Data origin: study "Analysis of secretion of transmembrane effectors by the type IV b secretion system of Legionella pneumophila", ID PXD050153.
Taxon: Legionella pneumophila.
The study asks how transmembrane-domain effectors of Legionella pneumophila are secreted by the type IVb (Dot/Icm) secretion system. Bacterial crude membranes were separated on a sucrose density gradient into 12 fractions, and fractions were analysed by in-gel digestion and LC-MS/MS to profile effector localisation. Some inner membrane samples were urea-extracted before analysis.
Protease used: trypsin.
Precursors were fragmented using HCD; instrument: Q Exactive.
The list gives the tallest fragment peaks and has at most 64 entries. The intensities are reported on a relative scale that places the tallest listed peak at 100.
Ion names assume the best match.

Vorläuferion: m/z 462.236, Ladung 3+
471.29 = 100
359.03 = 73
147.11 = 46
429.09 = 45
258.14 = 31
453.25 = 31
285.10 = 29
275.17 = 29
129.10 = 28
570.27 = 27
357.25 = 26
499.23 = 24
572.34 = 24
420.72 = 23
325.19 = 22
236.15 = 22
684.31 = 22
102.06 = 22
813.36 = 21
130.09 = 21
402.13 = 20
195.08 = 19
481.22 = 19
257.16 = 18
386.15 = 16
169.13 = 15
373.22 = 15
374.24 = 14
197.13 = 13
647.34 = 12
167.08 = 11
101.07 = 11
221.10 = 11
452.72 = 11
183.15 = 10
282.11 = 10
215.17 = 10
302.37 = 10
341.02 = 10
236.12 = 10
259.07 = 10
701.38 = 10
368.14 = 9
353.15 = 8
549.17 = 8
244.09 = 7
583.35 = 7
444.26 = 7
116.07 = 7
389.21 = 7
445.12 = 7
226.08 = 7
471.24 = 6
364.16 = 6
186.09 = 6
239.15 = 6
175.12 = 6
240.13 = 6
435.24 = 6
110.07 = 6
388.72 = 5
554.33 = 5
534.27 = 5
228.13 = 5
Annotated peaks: imm(Q) = 101.07, imm(E) = 102.06, imm(H) = 110.07, y1-H2O+ = 129.10, y1-NH3+ = 130.09, y1+ = 147.11, int PV-CO = 169.13, int AN = 186.09, int PV = 197.13, b2-CH4SO+ = 221.10, int NE-H2O = 226.08, int VQ = 228.13, y4++ = 236.15, int NE = 244.09, y2-H2O+ = 257.16, y2-NH3+ = 258.14, y2+ = 275.17, b2+ = 285.10, int PVQ = 325.19, b3-H2O+ = 368.14, y3+ = 374.24, b3+ = 386.15, b4-CH4SO+ = 435.24, a4+ = 471.24, y4+ = 471.29, b4-H2O+ = 481.22, b4+ = 499.23, y5-H2O+ = 554.33, b5+ = 570.27, y5+ = 572.34, b6+ = 684.31, y6+ = 701.38, b7+ = 813.36
Leading candidate: M(ox)HTIANETPVQK - almost certain, 99%
PTMs: oxidation on M1 | Elemental formula: C58H97N17O20S | Explained intensity: 59% | Neutral mass: 1383.686 Da | Cleavage: one end was not made by the enzyme | Order not shown by the fragments: M1-H2